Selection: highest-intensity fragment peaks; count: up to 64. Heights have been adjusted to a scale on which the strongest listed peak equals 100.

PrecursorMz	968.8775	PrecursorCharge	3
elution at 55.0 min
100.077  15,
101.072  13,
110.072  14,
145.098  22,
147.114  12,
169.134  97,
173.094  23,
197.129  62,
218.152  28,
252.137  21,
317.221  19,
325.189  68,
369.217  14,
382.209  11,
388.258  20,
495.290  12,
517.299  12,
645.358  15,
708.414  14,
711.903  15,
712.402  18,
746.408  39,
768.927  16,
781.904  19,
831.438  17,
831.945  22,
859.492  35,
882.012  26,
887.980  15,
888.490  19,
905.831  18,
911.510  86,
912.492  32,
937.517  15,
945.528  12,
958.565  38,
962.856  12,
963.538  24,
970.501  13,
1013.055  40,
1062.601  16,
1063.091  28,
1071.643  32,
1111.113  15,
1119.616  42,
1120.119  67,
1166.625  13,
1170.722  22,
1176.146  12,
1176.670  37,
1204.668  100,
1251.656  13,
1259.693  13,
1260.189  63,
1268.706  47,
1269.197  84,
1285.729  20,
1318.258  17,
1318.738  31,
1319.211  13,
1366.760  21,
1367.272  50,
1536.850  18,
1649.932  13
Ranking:
#1 ATPVQGLNVFDILNHDVLVLTQEAVAK | secure
Chemical formula: C131H214N34O40
Mass error: +12.0 ppm
Explained intensity: 79%
Bond coverage: 24 of 26
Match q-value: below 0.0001
Organism: Acididesulfobacillus acetoxydans
Residues whose order the peaks leave open: A1-T2, F10-D11
Annotated peaks: 101.072 [imm. Q], 110.072 [imm. H], 145.098 [a_2], 147.114 [y_1], 169.134 [internal-PV-CO], 173.094 [b_2], 197.129 [internal-PV], 218.152 [y_2], 252.137 [b_3-H2O], 317.221 [y_3], 325.189 [internal-PVQ], 369.217 [b_4], 382.209 [internal-PVQG], 388.258 [y_4], 517.299 [y_5], 645.358 [y_6], 711.903 [y_13^2], 712.402 [y_13^2 iso1], 746.408 [y_7], 768.927 [y_14^2], 859.492 [y_8], 882.012 [y_16^2], 911.510 [y_25^3], 958.565 [y_9], 962.856 [parent-H2O^3], 1013.055 [y_18^2], 1062.601 [y_19^2], 1071.643 [y_10], 1111.113 [y_20-NH3^2], 1119.616 [y_20^2], 1120.119 [y_20^2 iso1], 1170.722 [y_11], 1176.146 [y_21^2], 1204.668 [y_22^2], 1259.693 [y_23-H2O^2], 1260.189 [y_23-NH3^2], 1268.706 [y_23^2], 1269.197 [y_23^2 iso1], 1285.729 [y_12], 1318.258 [y_24^2], 1366.760 [y_25^2], 1367.272 [y_25^2 iso1], 1536.850 [y_14], 1649.932 [y_15]

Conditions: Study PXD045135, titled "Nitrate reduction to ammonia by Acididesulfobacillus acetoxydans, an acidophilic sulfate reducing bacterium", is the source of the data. The origin of the sample is Acididesulfobacillus acetoxydans. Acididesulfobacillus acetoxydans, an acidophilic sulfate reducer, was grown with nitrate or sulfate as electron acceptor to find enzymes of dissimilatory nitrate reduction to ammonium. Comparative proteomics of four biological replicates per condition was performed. Sample details: strain: DSM 29876; material: cells; medium: anoxic basal medium with glycerol and yeast extract; time: mid-exponential phase; treatment: nitrate as electron acceptor (20 mM nitrate). Proteins were cut into peptides with trypsin. Data were collected with HCD fragmentation on Orbitrap Exploris 480.